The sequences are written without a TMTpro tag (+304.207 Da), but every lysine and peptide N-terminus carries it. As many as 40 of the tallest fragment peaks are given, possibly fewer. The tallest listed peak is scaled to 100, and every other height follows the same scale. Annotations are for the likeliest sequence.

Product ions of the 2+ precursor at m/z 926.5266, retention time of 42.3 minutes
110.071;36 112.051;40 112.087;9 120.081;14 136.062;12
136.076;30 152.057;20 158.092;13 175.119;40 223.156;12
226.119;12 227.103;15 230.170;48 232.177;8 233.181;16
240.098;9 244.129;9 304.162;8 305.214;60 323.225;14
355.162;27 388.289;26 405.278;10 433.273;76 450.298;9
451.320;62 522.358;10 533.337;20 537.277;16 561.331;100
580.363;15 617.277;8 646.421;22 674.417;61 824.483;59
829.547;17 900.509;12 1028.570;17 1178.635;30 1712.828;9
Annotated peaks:
120.081	imm F
226.119	int. QP
227.103	int. PE
305.214	cleaved tag
355.162	int. PEQ
405.278	a1
433.273	b1
451.320	y1
533.337	a2
561.331	b2
580.363	y2
646.421	a3
674.417	b3
824.483	y4
900.509	b5
1028.570	b6
1178.635	y7
Best candidate: QQLPEQPFEK
Match confidence: 0.99
Mods: only the fixed ones | Mass error: -0.1 ppm | Source protein: 28S rRNA (cytosine(4447)-C(5))-methyltransferase (NOP2, P46087) | Organism: Homo sapiens | Order not fixed by the main ion series: P4-E5, P7-F8

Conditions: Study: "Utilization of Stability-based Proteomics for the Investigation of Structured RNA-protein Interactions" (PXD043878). The sample derives from Homo sapiens. Sample conditions: strain: LNCaP; material: nuclear lysate. The digestion used trypsin. Spectra from Orbitrap Exploris 480, fragmentation method HCD.